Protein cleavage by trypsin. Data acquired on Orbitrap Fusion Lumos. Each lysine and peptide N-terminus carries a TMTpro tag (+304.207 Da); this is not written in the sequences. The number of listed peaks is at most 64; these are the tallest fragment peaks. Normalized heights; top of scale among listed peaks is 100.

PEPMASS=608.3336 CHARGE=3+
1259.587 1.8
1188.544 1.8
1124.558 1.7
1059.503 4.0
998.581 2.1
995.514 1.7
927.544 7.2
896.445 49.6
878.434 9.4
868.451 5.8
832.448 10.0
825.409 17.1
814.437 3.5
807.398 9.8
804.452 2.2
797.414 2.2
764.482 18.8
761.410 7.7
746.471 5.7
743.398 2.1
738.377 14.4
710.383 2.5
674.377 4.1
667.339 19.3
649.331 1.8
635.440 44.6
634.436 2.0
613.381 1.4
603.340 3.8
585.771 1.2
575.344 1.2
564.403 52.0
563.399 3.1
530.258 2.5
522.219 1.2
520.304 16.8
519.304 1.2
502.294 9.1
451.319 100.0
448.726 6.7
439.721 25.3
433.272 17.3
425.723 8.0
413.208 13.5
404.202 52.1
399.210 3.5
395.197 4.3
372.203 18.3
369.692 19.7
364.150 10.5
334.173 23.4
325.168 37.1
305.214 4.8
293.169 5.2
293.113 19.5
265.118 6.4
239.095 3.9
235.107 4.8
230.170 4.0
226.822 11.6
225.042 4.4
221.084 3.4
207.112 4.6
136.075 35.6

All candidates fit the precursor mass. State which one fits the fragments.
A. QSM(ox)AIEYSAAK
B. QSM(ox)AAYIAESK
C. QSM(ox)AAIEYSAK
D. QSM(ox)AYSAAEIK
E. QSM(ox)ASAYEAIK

Final answer: E, QSM(ox)ASAYEAIK.

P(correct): 0.99
Fragment assignments:
- imm(Y), 136.075
- int AY-CO, 207.112
- int AY, 235.107
- int YE-CO, 265.118
- int YE, 293.113
- cleaved tag, 305.214
- int AYE, 364.150
- b1, 433.272
- y1, 451.319
- b2-H2O, 502.294
- b2, 520.304
- y2, 564.403
- b3-CH4SO, 603.340
- y3, 635.440
- b3-H2O, 649.331
- b3, 667.339
- b4-CH4SO, 674.377
- a4, 710.383
- b4, 738.377
- y4-H2O, 746.471
- b5-CH4SO, 761.410
- y4, 764.482
- a5, 797.414
- b5-H2O, 807.398
- b5, 825.409
- b6-CH4SO, 832.448
- a6, 868.451
- b6-H2O, 878.434
- b6, 896.445
- y5, 927.544
- b7-CH4SO, 995.514
- y6, 998.581
- b7, 1059.503
- b8-CH4SO, 1124.558
- b8, 1188.544
- b9, 1259.587